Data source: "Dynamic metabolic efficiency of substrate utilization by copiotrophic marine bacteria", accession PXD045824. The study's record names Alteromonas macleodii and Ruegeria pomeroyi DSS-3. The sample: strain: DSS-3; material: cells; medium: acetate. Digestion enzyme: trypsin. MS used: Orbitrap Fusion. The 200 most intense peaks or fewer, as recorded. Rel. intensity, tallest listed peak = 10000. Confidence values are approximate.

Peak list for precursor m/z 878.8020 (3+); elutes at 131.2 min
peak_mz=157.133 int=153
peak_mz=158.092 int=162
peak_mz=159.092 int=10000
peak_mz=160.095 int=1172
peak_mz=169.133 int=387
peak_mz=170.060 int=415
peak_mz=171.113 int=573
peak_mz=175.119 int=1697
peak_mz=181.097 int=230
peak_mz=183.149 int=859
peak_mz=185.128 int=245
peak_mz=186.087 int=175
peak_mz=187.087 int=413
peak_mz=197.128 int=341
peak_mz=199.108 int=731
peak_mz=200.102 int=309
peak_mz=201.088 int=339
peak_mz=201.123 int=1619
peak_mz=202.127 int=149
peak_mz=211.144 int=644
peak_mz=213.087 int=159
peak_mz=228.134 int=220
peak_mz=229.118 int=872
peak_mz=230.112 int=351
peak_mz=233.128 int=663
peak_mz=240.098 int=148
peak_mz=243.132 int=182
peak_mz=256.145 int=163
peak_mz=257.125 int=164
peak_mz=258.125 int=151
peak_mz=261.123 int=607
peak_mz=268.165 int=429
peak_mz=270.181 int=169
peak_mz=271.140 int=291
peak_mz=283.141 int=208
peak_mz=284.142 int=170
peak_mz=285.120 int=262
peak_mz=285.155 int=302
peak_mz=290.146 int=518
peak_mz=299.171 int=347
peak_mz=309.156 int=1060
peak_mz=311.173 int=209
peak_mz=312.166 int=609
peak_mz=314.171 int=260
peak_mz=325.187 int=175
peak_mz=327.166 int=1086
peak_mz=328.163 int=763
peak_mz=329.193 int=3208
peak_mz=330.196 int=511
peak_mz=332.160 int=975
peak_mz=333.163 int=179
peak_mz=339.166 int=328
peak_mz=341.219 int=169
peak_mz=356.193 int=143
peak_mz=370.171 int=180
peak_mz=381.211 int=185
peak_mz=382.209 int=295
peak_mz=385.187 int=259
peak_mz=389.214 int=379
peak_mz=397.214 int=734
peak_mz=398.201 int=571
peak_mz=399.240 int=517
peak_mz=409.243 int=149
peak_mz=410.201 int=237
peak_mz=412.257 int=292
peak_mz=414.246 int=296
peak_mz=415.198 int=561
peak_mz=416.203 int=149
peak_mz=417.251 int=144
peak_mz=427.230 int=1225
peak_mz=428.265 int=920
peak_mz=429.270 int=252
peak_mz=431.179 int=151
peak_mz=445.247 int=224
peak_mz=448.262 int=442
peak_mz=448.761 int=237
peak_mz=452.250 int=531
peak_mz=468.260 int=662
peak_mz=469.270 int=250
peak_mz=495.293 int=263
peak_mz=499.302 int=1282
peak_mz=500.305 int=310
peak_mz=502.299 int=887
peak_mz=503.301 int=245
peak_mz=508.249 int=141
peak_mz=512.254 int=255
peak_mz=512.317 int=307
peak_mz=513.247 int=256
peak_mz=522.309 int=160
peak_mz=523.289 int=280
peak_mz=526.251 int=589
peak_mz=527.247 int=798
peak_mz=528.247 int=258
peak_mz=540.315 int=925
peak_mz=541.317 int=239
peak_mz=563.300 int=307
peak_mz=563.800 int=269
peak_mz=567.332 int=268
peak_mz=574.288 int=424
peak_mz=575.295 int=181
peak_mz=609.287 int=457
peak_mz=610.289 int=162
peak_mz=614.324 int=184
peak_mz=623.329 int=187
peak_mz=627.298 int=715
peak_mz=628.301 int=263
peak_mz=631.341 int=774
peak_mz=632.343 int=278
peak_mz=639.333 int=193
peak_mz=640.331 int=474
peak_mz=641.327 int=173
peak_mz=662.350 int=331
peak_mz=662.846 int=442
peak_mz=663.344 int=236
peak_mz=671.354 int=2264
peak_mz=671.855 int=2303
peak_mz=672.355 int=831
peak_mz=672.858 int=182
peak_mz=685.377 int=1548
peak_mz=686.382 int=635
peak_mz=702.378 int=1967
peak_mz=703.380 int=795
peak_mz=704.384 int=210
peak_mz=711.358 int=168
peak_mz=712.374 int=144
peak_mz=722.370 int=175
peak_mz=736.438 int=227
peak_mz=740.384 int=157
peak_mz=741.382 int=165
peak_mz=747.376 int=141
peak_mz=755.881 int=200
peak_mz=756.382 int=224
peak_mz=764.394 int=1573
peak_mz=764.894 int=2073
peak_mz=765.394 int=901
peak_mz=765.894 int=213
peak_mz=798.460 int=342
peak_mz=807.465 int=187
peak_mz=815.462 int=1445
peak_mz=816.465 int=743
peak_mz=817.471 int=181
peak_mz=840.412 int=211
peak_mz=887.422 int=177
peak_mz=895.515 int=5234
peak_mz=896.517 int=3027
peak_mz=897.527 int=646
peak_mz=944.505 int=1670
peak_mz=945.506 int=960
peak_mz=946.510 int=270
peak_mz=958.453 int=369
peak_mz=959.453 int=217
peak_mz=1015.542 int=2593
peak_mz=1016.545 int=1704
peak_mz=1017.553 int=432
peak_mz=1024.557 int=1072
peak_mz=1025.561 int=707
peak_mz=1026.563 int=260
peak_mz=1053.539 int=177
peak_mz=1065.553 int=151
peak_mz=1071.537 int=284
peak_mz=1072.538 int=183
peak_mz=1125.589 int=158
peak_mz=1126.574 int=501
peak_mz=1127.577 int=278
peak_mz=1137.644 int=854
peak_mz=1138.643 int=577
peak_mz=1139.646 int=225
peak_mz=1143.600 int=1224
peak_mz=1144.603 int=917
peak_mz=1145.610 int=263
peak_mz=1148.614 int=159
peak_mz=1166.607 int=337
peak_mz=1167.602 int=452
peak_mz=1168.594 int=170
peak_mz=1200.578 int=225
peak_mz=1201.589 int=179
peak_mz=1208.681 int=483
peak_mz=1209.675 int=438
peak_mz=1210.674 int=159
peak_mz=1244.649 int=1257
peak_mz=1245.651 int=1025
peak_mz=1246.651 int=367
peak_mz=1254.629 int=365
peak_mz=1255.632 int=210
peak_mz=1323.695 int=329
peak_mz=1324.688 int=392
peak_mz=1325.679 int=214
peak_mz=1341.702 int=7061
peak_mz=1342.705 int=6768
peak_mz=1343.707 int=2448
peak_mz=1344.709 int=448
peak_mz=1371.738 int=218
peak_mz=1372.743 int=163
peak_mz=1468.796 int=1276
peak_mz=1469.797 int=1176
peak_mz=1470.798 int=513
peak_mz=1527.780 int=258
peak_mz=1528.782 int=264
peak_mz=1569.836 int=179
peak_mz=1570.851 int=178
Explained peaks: 175.119 y1 +R, 329.193 y3 +PG, 428.265 y4 +V, 499.302 y5 +A, 685.377 y6 +W, 798.460 y7 +L, 895.515 y8 +P, 448.262 y8++, 1024.557 y9 +E, 1137.644 y10 +L, 1208.681 y11 +A, 1371.738 y12 +Y, 1468.796 y13 +P, 1569.836 y14 +T, 271.140 b3 +AAQ, 328.163 b4 +G, 427.230 b5 +V, 540.315 b6 +L, 736.438 b8 +PV, 1065.553 b11 +AEE, 1166.607 b12 +T, 158.092 y1-NH3, 312.166 y3-NH3, 410.201 b5-NH3, 522.309 b6-H2O, 523.289 b6-NH3, 512.317 a6, 257.125 int(AQG), 268.165 int(PVA), 270.181 int(GVL), 285.155 int(QGV), 314.171 int(ALE), 325.187 int(AVPG), 332.160 int(PYA), 356.193 int(AQGV), 431.179 int(AEET), 445.247 int(PYAL), 468.260 int(PLWA), 526.251 int(PVAEE), 567.332 int(PLWAV), 574.288 int(PYALE), 627.298 int(PVAEET), 159.092 imm W, 160.095 imm W M+1, 330.196 y3 M+1, 333.163 int(PYA) M+1, 429.270 y4 M+1, 448.761 y8++ M+1, 500.305 y5 M+1, 541.317 b6 M+1, 575.295 int(PYALE) M+1, 628.301 int(PVAEET) M+1, 686.382 y6 M+1, 896.517 y8 M+1, 897.527 y8 M+2, 1025.561 y9 M+1, 1026.563 y9 M+2, 1138.643 y10 M+1, 1139.646 y10 M+2, 1167.602 b12 M+1, 1209.675 y11 M+1, 1210.674 y11 M+2, 1372.743 y12 M+1, 1469.797 y13 M+1, 1470.798 y13 M+2, 1570.851 y14 M+1
Top candidate: AAQGVLPVAEETPYALEPLWAVPGR (prob. 99%)
Chemical formula: C122H188N30O35 | Calculated mass: 2633.3853 Da | Precursor mass error: -0.4 ppm | Share of listed intensity explained: 40% | Bonds covered: 18 of 24 | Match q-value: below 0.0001 | Source protein: Sarcosine oxidase, alpha subunit family (SPO1746, Q5LSM1) | Organism: Ruegeria pomeroyi